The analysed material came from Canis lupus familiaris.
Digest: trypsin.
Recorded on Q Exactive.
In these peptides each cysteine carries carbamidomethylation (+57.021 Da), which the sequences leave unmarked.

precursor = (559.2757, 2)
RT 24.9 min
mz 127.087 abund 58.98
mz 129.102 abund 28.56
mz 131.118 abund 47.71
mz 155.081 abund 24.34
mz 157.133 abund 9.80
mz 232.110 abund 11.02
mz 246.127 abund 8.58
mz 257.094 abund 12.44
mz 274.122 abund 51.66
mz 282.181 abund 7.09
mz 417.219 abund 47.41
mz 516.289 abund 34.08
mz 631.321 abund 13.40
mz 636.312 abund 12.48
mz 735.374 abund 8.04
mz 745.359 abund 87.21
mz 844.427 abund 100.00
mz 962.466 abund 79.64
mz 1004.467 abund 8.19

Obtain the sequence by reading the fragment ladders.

The precursor at m/z 559.2757, charge 2+, has a neutral mass of 1116.537 Da.

Reading from the C-terminal end, the y series starts at water plus a proton (19.018):
y? 417.219: +398.201 = residues not identified by this step
y? 516.289: +99.070 = V
y? 631.321: +115.032 = D
y? 745.359: +114.038 = N
y? 844.427: +99.068 = V
y? 1004.467: +160.040 = C(+57.02)
Difference between MH+ and the last y ion: 113.08 = L/I

Result: LCVNDV[398.201 Da], incomplete where a mass is shown. Any L could be I.

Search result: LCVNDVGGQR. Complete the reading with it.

398.201: GGQR, 398.203 by calculation
Its calculated mass is 1116.535 Da, and the precursor gives 1116.537.

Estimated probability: 99%
Annotation: y4 = 417.219 | y5 = 516.289 | y6 = 631.321 | y7 = 745.359 | y8 = 844.427 | y9 = 1004.467 | b2 = 274.122 | a2 = 246.127